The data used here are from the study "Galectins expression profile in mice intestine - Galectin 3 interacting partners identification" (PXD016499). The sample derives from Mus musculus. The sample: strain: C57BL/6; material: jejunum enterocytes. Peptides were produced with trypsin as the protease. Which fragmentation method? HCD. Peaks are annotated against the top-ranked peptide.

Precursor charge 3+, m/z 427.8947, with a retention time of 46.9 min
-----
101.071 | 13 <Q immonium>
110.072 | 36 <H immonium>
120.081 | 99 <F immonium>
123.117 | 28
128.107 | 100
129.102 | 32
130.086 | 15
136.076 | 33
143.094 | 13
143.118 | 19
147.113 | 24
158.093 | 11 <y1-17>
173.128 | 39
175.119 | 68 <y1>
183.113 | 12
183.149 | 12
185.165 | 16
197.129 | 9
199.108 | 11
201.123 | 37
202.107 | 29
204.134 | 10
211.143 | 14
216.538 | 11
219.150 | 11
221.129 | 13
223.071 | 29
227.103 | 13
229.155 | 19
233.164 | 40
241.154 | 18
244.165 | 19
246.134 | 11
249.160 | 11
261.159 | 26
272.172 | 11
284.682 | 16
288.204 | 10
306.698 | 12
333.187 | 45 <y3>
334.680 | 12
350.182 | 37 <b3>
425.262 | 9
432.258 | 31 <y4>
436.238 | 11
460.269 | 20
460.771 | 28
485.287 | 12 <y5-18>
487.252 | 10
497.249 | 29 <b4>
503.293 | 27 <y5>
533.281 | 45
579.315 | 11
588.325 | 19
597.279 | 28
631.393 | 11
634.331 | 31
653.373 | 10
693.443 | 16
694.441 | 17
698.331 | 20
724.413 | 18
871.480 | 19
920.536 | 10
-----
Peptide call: [Delta:H(2)C(2)]-SVHFPGQAVGTR 80%
Observed mass: 1280.662 Da